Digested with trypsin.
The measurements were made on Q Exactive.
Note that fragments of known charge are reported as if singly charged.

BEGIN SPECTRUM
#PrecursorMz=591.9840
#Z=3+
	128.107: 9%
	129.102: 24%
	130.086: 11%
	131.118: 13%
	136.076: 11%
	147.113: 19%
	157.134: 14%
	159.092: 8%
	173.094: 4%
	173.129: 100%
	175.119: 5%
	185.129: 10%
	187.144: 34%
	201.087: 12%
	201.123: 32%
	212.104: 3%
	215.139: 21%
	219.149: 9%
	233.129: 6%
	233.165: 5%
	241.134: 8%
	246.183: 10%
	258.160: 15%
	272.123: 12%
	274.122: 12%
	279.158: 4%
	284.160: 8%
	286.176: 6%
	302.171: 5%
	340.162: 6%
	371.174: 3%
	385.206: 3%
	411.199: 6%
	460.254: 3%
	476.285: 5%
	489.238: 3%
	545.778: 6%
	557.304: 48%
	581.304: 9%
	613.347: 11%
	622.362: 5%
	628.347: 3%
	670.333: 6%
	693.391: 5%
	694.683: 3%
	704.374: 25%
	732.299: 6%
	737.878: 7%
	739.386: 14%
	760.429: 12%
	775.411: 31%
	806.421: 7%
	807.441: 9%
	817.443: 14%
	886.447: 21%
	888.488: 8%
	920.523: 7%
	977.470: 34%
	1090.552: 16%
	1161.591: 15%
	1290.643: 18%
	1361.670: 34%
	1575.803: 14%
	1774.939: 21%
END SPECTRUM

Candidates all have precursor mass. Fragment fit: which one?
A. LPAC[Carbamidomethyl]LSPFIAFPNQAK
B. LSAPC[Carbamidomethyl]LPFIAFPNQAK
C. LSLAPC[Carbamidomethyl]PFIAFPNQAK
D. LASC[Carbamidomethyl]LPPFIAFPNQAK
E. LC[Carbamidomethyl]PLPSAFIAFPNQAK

E = LC[Carbamidomethyl]PLPSAFIAFPNQAK. Matched ions (b and y): 9 for A, 10 for B, 10 for C, 10 for D and 12 for E.

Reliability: 99%
Assignments: [(147.113, "y1"), (460.254, "y4"), (557.304, "y5"), (279.158, "y5²⁺"), (704.374, "y6"), (775.411, "y7"), (888.488, "y8"), (274.122, "b2"), (371.174, "b3"), (581.304, "b5"), (739.386, "b7"), (886.447, "b8"), (129.102, "y1-H2O"), (130.086, "y1-NH3"), (201.123, "y2-NH3"), (693.391, "y13-H2O²⁺"), (340.162, "int. PNQ"), (411.199, "int. PNQA")]